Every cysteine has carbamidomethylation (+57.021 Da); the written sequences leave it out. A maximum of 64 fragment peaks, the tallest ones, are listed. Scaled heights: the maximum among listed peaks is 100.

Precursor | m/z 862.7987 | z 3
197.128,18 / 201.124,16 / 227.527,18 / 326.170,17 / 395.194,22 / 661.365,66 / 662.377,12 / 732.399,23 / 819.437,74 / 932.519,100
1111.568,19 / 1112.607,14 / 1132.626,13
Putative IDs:
1. QLSGLIDLGTMPVESIISAGQTVTR (confidence 60%)
Neutral mass: 2585.374 Da
Peak identities:
ion	m/z
y6+	661.37
y7+	732.40
y8+	819.44
y9+	932.52
y11+	1132.63
b11-H2O+	1111.57
internal PV	197.13
internal LS	201.12
internal PVE	326.17

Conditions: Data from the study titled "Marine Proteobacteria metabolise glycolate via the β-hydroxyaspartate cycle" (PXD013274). Derived from Paracoccus denitrificans PD1222. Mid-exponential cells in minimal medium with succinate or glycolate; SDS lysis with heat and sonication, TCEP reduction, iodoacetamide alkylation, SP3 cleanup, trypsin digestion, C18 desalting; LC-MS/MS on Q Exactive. The sample: strain: PD1222; material: cells; time: mid-exponential phase; extract: SDS lysate, tryptic peptides (SP3). Peptides were produced with trypsin as the protease. Mass spectrometer used: Q Exactive.